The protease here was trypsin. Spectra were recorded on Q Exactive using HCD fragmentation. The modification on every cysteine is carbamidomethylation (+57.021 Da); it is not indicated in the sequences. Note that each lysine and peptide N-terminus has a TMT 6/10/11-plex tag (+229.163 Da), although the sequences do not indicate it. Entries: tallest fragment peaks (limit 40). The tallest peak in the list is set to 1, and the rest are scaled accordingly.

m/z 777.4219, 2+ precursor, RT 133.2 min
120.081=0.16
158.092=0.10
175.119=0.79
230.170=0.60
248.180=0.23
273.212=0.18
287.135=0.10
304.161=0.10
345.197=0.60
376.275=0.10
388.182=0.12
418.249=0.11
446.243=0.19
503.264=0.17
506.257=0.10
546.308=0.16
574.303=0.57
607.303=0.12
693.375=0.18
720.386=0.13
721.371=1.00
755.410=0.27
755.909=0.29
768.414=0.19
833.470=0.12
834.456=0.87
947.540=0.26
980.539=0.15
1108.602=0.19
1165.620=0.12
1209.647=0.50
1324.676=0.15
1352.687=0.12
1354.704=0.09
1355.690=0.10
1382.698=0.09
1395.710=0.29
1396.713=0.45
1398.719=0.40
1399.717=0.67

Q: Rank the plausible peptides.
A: DTGAFLLTTTER 99%

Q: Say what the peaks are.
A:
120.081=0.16 immonium F
158.092=0.10 y1-17
175.119=0.79 y1
230.170=0.60 cleaved tag
248.180=0.23 unknown
273.212=0.18 unknown
287.135=0.10 y2-17
304.161=0.10 y2
345.197=0.60 b1
376.275=0.10 unknown
388.182=0.12 y3-17
418.249=0.11 a2
446.243=0.19 b2
503.264=0.17 b3
506.257=0.10 y4
546.308=0.16 a4
574.303=0.57 b4
607.303=0.12 y5
693.375=0.18 a5
720.386=0.13 y6
721.371=1.00 b5
755.410=0.27 unknown
755.909=0.29 unknown
768.414=0.19 precursor-18(2+)
833.470=0.12 y7
834.456=0.87 b6
947.540=0.26 b7
980.539=0.15 y8
1108.602=0.19 y10
1165.620=0.12 unknown
1209.647=0.50 y11
1324.676=0.15 unknown
1352.687=0.12 unknown
1354.704=0.09 unknown
1355.690=0.10 unknown
1382.698=0.09 unknown
1395.710=0.29 unknown
1396.713=0.45 unknown
1398.719=0.40 unknown
1399.717=0.67 unknown